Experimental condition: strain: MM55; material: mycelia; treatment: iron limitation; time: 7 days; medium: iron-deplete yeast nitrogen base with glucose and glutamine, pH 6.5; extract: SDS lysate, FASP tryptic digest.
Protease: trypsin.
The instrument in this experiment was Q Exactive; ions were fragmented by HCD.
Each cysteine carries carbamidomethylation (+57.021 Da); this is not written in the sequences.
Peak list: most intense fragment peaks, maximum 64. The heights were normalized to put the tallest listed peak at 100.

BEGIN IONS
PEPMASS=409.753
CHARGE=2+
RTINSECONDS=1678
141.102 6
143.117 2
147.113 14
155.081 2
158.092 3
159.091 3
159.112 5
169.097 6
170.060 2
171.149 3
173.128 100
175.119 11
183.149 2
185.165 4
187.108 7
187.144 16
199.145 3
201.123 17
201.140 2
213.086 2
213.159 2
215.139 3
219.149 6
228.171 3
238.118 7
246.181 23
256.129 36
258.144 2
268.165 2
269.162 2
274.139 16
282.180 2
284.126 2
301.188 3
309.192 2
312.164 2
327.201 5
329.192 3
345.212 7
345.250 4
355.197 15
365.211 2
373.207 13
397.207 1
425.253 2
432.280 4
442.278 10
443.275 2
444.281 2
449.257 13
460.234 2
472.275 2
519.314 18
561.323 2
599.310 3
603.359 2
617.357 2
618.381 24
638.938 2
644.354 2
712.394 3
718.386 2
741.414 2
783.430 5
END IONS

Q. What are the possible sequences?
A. SLVSSVVK (confident, 99%)

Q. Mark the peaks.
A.
y1 147.113
internal VS-CO 159.112
internal VS-H2O 169.097
internal VV-CO 171.149
a2 173.128
internal LV-CO 185.165
internal VS 187.108
internal VV 199.145
b2 201.123
internal LV 213.159
y2-H2O 228.171
y2 246.181
internal VSS-H2O 256.129
internal VSS 274.139
b3-H2O 282.180
y3 345.250
internal VSSV 373.207
y4 432.280
y5 519.314
y6 618.381

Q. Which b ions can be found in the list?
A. b2.

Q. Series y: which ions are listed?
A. y1, y2, y3, y4, y5 and y6.

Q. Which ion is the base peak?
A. That's a2 at m/z 173.128, in other words the first 2 residues (SL), charge 1+, minus CO.

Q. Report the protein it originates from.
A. Cytochrome b-c1 complex subunit 7 (MMYC01_201122, A0A175WE92), residues 6 to 13.